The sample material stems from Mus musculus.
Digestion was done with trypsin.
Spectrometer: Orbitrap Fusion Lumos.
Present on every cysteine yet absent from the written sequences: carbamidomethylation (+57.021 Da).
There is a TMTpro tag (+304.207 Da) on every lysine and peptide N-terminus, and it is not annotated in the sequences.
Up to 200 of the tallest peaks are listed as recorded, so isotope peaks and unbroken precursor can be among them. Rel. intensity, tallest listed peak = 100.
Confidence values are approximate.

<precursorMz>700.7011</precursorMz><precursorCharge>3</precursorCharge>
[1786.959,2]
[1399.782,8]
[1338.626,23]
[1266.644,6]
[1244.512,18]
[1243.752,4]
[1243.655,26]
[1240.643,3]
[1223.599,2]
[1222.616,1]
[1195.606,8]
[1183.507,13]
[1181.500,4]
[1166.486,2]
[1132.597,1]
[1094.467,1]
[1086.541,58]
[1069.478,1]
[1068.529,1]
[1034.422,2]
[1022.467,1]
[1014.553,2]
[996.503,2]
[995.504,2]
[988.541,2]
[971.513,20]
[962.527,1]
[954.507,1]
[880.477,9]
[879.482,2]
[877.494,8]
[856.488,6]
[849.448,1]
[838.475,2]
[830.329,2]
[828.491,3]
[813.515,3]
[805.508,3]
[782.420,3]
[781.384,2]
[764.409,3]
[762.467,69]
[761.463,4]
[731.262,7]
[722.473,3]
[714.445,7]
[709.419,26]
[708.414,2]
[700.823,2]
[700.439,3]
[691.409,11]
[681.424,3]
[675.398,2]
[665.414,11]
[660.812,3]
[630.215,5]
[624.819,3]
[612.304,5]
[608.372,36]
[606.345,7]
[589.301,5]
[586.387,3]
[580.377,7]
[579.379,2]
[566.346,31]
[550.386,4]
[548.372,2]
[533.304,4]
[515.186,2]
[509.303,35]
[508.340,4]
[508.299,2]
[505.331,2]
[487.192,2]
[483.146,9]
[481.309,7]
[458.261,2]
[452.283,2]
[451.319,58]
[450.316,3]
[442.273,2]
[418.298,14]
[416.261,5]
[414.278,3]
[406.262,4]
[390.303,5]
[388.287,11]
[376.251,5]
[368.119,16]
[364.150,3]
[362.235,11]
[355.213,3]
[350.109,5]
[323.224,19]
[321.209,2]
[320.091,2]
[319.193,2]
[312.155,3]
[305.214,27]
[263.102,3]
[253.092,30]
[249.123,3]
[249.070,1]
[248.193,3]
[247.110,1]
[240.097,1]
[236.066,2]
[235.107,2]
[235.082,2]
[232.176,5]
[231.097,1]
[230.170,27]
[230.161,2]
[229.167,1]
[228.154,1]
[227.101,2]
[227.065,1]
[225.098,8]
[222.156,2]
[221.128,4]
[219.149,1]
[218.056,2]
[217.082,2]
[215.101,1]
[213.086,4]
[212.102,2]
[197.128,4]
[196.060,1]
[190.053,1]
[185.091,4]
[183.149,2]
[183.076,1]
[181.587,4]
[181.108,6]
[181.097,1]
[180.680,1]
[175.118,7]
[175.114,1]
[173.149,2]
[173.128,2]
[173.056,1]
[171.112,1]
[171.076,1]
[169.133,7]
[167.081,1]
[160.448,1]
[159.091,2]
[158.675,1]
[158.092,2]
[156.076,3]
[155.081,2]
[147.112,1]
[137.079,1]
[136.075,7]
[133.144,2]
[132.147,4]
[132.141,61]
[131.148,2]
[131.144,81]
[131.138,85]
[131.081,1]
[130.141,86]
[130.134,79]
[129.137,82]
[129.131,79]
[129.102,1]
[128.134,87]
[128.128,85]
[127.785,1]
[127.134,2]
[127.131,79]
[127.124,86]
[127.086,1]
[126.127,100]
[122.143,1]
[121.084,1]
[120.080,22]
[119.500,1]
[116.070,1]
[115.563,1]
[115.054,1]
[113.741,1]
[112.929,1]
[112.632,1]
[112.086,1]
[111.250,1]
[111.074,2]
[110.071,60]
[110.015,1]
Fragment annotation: 451.319 -> y1 +K; 566.346 -> y2 +D; 665.414 -> y3 +V; 762.467 -> y4 +P; 877.494 -> y5 +D; 1014.553 -> y6 +H; 362.235 -> b1 +G; 509.303 -> b2 +F; 608.372 -> b3 +V; 709.419 -> b4 +T; 856.488 -> b5 +F; 971.513 -> b6 +D; 1086.541 -> b7 +D; 1223.599 -> b8 +H; 612.304 -> b8++; 1338.626 -> b9 +D; 691.409 -> b4-H2O; 838.475 -> b5-H2O; 1068.529 -> b7-H2O; 660.812 -> b9-H2O++; 481.309 -> a2; 580.377 -> a3; 681.424 -> a4; 828.491 -> a5; 1195.606 -> a8; 169.133 -> int. PV-CO; 185.091 -> int. DP-CO; 197.128 -> int. PV; 213.086 -> int. DP; 215.101 -> int. VD; 221.128 -> int. TF-CO; 225.098 -> int. DH-CO; 235.107 -> int. FD-CO; 249.123 -> int. TF; 253.092 -> int. DH; 263.102 -> int. FD; 312.155 -> int. DPV; 364.150 -> int. TFD; 368.119 -> int. DDH; 483.146 -> int. DDHD; 515.186 -> int. FDDH; 110.071 -> immonium H; 120.080 -> immonium F; 305.214 -> whole tag; 126.127 -> tag reporter; 127.124 -> tag reporter; 127.131 -> tag reporter; 127.134 -> tag reporter; 128.128 -> tag reporter; 128.134 -> tag reporter; 129.131 -> tag reporter; 129.137 -> tag reporter; 130.134 -> tag reporter; 130.141 -> tag reporter; 131.138 -> tag reporter; 131.144 -> tag reporter; 131.148 -> tag reporter; 132.141 -> tag reporter; 132.147 -> tag reporter; 133.144 -> tag reporter; 111.074 -> immonium H isotope; 121.084 -> immonium F isotope
Possible identities: {"GFVTFDDHDPVDK": "99%"}
Mods: only the fixed ones
Elemental formula: C83[13C]14H144N18[15N]4O29
Calculated mass: 2099.0821 Da
Error: -0.3 ppm
Explained intensity: 80%
Backbone bonds with an ion: 12 of 12
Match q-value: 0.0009
Precursor neutral mass: 2099.081 Da
Cleavage: one end was not made by the enzyme
Residues whose order the peaks leave open: none